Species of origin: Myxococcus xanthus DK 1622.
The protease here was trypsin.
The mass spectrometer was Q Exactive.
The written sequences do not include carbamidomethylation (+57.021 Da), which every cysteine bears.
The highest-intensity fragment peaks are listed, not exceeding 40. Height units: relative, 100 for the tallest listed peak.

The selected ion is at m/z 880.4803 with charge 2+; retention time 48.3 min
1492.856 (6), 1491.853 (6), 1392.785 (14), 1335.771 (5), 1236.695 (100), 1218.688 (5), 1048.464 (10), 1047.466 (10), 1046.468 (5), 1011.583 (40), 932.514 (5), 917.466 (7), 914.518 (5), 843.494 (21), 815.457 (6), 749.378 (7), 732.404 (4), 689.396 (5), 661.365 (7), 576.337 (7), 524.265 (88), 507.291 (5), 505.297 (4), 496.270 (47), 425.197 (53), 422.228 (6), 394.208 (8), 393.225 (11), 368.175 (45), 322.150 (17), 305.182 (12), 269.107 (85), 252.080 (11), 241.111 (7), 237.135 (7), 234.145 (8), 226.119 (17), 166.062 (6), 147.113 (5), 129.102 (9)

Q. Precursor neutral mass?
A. The expression (m/z − 1.00728) × 2 evaluates to 1758.946 Da.

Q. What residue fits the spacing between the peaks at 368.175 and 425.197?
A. Difference 57.022, in line with glycine (G) (residue mass 57.021).

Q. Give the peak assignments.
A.
147.113: y1
234.145: y2
305.182: y3
505.297: y5
576.337: y6
843.494: y9
1011.583: y11
1236.695: y13
1335.771: y14
1392.785: y15
1491.853: y16
269.107: b2
368.175: b3
425.197: b4
524.265: b5
749.378: b7
917.466: b9
129.102: y1-H2O
1218.688: y13-H2O
241.111: a2
496.270: a5
226.119: int. PQ
237.135: int. HV
393.225: int. HVGV
394.208: int. PQPA
507.291: int. PAPAVA
1492.856: y16 M+1

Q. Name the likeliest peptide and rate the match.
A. MHVGVPQPAPAVATVASK 0.99

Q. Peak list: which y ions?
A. y1, y2, y3, y5, y6, y9, y11, y13, y14, y15 and y16.

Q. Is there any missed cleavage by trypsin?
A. Zero.